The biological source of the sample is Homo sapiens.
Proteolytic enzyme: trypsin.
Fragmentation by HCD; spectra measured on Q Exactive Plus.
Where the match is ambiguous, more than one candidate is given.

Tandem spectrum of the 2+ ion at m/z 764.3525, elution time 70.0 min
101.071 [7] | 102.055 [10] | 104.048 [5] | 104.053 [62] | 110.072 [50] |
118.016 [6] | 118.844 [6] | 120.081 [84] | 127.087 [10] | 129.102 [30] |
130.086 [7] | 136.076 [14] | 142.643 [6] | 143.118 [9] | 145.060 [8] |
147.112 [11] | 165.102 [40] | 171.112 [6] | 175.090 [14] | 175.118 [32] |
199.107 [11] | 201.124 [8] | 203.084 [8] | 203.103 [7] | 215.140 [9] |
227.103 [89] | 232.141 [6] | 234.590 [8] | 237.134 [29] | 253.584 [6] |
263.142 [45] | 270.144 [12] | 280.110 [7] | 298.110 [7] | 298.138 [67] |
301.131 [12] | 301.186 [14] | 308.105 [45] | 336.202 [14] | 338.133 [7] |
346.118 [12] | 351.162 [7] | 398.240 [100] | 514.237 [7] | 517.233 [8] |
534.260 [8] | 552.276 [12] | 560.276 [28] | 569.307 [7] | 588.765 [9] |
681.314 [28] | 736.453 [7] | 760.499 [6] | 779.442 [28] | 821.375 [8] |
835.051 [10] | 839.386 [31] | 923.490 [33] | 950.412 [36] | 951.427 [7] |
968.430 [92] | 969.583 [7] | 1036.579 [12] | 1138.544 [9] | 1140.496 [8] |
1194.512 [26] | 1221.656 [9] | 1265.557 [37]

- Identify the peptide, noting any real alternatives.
  VHVSEEGTEPEAML (prob. 99%)

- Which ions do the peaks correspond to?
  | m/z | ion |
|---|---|
| 102.055 | immonium E |
| 104.053 | immonium M |
| 110.072 | immonium H |
| 237.134 | b2 |
| 263.142 | y2 |
| 298.138 | internal PEA |
| 336.202 | b3 |
| 534.260 | b5-H2O |
| 552.276 | b5 |
| 560.276 | y5 |
| 588.765 | b11-H2O++ |
| 681.314 | b6 |
| 821.375 | b8-H2O |
| 839.386 | b8 |
| 950.412 | b9-H2O |
| 968.430 | b9 |
| 1265.557 | b12 |

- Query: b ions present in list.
  b2, b3, b5, b6, b8, b9 and b12.